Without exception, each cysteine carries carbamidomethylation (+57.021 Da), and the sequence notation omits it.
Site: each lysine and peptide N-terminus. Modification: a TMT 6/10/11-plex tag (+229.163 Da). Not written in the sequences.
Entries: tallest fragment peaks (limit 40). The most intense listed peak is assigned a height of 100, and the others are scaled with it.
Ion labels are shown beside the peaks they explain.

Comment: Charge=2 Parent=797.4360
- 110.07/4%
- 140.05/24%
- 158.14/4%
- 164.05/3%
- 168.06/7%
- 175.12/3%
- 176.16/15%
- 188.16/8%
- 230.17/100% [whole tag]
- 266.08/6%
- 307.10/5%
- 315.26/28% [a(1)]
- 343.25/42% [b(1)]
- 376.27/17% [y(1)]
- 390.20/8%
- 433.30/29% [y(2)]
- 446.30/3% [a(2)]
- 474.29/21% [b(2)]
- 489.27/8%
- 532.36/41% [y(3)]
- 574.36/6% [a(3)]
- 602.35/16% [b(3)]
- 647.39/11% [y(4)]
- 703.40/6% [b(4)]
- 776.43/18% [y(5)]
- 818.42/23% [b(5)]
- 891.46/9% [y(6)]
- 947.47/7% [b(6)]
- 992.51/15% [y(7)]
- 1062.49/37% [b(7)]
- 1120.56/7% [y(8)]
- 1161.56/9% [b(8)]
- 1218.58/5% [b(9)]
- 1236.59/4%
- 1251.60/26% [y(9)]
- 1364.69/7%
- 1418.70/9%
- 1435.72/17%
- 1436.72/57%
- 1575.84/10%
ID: IMQTDEDVGK (90%)
Mods: only the fixed ones | Precursor mass error: +5.6 ppm | Matched intensity: 71% | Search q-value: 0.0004 | Organism: Nematostella vectensis | Observed mass: 1592.857 Da | Order not fixed by the main ion series: none

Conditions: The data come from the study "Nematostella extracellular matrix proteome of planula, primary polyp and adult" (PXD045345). Sample organism: Nematostella vectensis. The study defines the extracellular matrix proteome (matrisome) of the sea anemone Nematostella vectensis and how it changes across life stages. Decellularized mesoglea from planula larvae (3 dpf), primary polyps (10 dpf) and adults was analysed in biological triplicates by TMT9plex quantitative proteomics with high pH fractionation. Sample conditions: material: decellularized mesoglea (extracellular matrix). Proteins were subjected to digestion with trypsin. Recorded on Q Exactive.